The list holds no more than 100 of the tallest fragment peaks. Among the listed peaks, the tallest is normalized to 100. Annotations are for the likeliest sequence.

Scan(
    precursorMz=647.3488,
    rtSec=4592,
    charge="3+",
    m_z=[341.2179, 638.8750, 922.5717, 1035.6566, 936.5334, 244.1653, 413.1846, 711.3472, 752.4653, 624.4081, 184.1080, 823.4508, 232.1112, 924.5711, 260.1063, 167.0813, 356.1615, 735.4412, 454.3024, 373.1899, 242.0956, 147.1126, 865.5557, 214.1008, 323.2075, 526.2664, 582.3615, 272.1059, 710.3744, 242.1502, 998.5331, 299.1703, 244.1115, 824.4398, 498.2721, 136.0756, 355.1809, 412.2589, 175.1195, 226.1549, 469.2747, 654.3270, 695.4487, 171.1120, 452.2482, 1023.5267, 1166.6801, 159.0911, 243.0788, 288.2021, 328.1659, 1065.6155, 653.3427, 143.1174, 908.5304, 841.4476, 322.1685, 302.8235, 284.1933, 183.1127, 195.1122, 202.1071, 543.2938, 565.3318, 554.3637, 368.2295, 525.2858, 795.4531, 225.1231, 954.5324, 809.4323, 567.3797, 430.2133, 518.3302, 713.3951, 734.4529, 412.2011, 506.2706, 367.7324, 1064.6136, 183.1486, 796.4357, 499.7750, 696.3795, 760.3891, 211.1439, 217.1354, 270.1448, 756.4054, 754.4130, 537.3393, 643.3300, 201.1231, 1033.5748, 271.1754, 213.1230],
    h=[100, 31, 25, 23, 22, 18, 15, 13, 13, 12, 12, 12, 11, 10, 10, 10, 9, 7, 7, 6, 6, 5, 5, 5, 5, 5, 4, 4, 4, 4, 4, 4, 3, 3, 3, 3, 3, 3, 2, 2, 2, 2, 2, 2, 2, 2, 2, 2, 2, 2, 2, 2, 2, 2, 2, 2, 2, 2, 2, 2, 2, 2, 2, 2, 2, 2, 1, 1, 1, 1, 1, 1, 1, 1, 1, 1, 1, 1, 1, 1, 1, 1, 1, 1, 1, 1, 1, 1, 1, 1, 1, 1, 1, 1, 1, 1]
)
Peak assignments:
| m/z | ion |
|---|---|
| 175.12 | y1 +R |
| 288.20 | y2 +L |
| 754.41 | y6 |
| 998.53 | y8 +PF |
| 499.78 | y8²⁺ |
| 506.27 | b4 |
| 643.33 | b5 +H |
| 322.17 | b5²⁺ |
| 756.41 | b6 +L |
| 271.18 | y2-NH3 |
| 760.39 | b12-H2O²⁺ |
| 159.09 | imm(W) |
Hits:
  (+42.01)-HNVLHLWPFTIHDLR 0.30

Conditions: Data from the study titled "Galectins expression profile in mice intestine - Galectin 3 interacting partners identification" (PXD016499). The analysed material came from Mus musculus. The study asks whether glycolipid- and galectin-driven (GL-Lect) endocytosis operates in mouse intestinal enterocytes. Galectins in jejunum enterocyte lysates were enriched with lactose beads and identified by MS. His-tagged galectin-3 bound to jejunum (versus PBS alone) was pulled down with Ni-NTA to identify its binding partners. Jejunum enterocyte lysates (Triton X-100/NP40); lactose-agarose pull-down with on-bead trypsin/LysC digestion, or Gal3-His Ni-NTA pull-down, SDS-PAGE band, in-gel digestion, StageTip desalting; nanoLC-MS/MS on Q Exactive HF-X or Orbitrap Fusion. The sample: strain: C57BL/6; material: jejunum enterocytes. The proteins were cleaved with trypsin. Fragmentation | HCD.